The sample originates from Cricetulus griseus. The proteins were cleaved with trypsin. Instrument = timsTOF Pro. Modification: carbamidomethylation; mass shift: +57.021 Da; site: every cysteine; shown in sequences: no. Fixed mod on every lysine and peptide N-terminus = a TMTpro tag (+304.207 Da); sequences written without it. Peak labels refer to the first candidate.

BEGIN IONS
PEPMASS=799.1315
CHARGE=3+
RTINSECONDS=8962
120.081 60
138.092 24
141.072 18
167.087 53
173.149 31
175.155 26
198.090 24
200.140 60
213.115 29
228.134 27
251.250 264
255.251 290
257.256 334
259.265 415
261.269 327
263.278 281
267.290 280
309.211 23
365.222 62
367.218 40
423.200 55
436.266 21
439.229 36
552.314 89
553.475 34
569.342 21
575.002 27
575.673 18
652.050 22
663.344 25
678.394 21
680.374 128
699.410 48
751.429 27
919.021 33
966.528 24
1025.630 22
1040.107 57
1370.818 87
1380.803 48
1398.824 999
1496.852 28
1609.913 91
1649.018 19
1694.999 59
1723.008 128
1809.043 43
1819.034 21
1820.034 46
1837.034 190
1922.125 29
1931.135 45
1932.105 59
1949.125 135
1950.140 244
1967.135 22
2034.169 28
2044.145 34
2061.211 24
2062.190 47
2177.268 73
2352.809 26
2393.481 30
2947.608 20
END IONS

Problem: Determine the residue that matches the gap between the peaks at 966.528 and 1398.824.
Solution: The difference is 432.296, which corresponds to lysine (K) with a TMTpro tag, residue mass 432.302.

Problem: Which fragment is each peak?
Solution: imm(F) at 120.081; internal PNLN at 439.229; internal PNLNL at 552.314; internal PNLNLQ at 680.374; b(4) at 751.429; b(11)++ at 919.021; b(6) at 966.528; b(7)-H2O at 1380.803; b(7) at 1398.824; b(9) at 1609.913; a(10) at 1694.999; b(10) at 1723.008; a(11) at 1809.043; b(11)-H2O at 1819.034; b(11)-NH3 at 1820.034; b(11) at 1837.034; a(12) at 1922.125; b(12)-H2O at 1932.105; b(12) at 1950.140; b(14) at 2177.268

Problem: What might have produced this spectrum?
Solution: IFDANTKPNLNLQVLS (firm, 98%)

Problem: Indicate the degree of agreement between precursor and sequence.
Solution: The calculated value is m/z 799.1329, and the resulting error is -1.7 ppm.